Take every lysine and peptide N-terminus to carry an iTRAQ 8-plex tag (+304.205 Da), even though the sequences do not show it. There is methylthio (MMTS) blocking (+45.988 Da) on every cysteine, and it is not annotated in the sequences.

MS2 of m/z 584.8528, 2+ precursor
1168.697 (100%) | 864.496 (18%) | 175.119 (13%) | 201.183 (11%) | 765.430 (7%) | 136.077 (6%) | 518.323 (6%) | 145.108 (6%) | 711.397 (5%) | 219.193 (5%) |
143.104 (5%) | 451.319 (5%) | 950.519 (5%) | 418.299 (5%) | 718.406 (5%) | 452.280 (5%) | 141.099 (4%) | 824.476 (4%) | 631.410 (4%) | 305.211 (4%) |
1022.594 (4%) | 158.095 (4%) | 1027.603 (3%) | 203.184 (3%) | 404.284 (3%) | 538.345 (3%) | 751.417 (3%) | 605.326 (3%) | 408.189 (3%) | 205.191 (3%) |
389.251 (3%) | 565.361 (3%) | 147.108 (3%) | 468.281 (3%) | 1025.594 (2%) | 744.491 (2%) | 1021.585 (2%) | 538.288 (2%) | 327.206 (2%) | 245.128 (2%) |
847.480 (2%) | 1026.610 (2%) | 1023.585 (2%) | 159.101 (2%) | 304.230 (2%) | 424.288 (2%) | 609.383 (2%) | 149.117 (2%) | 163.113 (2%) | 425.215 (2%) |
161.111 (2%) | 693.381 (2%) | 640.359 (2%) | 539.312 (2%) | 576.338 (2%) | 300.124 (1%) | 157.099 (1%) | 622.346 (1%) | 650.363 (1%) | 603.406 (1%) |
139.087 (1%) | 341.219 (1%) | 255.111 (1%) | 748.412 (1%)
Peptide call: VNLLYSR
Reliability: 0.95
Competing matches: none in contention
Calculated monoisotopic mass: 1167.6919 Da; Bond coverage: 5 of 6; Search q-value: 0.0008; From protein: Delta(3,5)-Delta(2,4)-dienoyl-CoA isomerase, mitochondrial (ECH1, Q13011); Species: Homo sapiens
Annotation:
- 175.119: y1+
- 425.215: y3+
- 538.288: y4+
- 765.430: y6+
- 404.284: b1+
- 518.323: b2+
- 631.410: b3+
- 744.491: b4+
- 158.095: y1-NH3+
- 245.128: y2-NH3+
- 408.189: y3-NH3+
- 748.412: y6-NH3+
- 603.406: a3+
- 576.338: p-NH3++
- 1168.697: p+
- 136.077: immonium Y
- 305.211: intact tag

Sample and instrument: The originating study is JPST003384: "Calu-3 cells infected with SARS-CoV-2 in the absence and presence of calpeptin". The biological material was derived from Homo sapiens. Recorded for this sample: strain: Calu-3; material: cells. Protein digestion was performed with trypsin. Analysis was carried out on TripleTOF 5600.